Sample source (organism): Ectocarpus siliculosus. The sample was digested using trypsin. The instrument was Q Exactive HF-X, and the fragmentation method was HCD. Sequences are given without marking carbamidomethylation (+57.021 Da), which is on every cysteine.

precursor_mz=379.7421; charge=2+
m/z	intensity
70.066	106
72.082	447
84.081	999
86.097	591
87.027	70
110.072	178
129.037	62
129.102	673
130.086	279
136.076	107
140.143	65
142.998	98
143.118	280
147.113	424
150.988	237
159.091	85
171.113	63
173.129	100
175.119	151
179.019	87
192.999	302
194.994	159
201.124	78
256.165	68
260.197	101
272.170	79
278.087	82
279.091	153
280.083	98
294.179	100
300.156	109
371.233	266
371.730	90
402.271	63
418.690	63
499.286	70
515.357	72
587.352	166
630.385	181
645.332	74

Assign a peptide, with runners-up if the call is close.
KDLAALK
Confidence: 99%

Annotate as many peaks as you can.
y1 = 147.113; y2 = 260.197; y4 = 402.271; y5 = 515.357; y6 = 630.385; b5 = 499.286; y1-H2O = 129.102; y1-NH3 = 130.086; precursor-NH3^2 = 371.233; internal-LAA = 256.165; internal-DLA = 300.156; imm(K-NH3) = 84.081; imm(L/I) = 86.097

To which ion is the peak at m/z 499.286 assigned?
m/z 499.286: b5, the first 5 residues (KDLAA), charge 1+.

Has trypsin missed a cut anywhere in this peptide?
Yes, 1; the enzyme did not cut after K1.

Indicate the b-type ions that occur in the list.
b5.

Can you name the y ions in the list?
y1, y2, y4, y5 and y6.